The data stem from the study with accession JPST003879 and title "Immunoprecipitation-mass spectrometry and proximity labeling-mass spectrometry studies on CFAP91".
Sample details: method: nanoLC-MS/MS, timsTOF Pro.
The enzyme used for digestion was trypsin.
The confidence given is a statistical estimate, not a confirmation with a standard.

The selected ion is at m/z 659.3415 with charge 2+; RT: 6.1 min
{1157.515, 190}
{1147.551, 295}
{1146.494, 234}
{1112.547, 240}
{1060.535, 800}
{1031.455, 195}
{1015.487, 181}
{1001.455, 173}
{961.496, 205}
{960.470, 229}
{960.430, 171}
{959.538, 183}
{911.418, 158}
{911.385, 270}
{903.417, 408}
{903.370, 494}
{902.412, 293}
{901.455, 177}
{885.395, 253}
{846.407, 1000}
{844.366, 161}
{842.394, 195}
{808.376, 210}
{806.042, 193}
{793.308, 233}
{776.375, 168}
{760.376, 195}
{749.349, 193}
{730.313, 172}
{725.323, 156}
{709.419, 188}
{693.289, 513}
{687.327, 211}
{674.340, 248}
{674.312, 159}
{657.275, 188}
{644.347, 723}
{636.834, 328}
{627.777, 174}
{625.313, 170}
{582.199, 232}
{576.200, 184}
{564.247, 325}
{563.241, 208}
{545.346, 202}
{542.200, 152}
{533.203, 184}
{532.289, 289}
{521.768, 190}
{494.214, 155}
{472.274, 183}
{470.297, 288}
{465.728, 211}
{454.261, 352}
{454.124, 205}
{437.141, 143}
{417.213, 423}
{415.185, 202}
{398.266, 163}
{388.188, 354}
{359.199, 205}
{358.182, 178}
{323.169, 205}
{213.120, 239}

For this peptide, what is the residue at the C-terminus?
Arginine, i.e. R.

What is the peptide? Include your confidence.
  [+57.0215]-LSTLSDQVNQR, 85%

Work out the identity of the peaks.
[(417.213, "y3"), (644.347, "y5"), (846.407, "y7"), (1060.535, "y9"), (1147.551, "y10"), (359.199, "b3"), (472.274, "b4"), (674.340, "b6"), (901.455, "b8"), (1015.487, "b9"), (521.768, "y9-H2O²⁺"), (454.261, "b4-H2O")]

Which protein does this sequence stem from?
Unconventional myosin-XVIIIa (Myo18a, Q9JMH9), residues 1632 to 1642.

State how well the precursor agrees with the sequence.
By calculation the m/z is 659.3415, which means an error of 0.0 ppm.

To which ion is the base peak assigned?
The peak at m/z 846.407 comes from y7, that is, the last 7 residues (SDQVNQR), charge 1+.